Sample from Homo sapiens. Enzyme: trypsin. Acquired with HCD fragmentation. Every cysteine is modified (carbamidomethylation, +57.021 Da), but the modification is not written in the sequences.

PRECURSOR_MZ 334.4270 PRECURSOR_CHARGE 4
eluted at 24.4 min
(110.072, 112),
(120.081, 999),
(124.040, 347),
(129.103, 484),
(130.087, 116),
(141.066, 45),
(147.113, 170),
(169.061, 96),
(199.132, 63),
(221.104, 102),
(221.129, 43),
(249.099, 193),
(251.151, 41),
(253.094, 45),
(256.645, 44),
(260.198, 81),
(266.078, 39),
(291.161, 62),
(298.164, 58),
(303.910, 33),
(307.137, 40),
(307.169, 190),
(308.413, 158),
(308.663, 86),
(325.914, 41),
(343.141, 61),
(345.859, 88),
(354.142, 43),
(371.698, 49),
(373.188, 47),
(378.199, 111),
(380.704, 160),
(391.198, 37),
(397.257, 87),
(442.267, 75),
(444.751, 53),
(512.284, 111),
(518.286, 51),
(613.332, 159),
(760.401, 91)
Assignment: NANFKFTDHLK
ID confidence: firm, 99%
Monoisotopic mass: 1333.6779 Da | Precursor mass error: +0.8 ppm | Share of listed intensity explained: 69% | Cleavages seen: 8 of 10 | Species: Homo sapiens | Precursor neutral mass: 1333.679 Da | Stretches of unproven order: N1-N3
Fragment ions:
(110.072, 112) <imm(H)>,
(120.081, 999) <imm(F)>,
(124.040, 347) <?>,
(129.103, 484) <y1-H2O>,
(130.087, 116) <y1-NH3>,
(141.066, 45) <?>,
(147.113, 170) <y1>,
(169.061, 96) <b2-NH3>,
(199.132, 63) <y3++>,
(221.104, 102) <?>,
(221.129, 43) <?>,
(249.099, 193) <?>,
(251.151, 41) <int(HL)>,
(253.094, 45) <int(DH)>,
(256.645, 44) <y4++>,
(260.198, 81) <y2>,
(266.078, 39) <?>,
(291.161, 62) <?>,
(298.164, 58) <y5-H2O++>,
(303.910, 33) <?>,
(307.137, 40) <?>,
(307.169, 190) <y5++>,
(308.413, 158) <?>,
(308.663, 86) <?>,
(325.914, 41) <?>,
(343.141, 61) <?>,
(345.859, 88) <y8+++>,
(354.142, 43) <int(TDH)>,
(371.698, 49) <y6-H2O++>,
(373.188, 47) <?>,
(378.199, 111) <?>,
(380.704, 160) <y6++>,
(391.198, 37) <?>,
(397.257, 87) <y3>,
(442.267, 75) <?>,
(444.751, 53) <y7++>,
(512.284, 111) <y4>,
(518.286, 51) <y8++>,
(613.332, 159) <y5>,
(760.401, 91) <y6>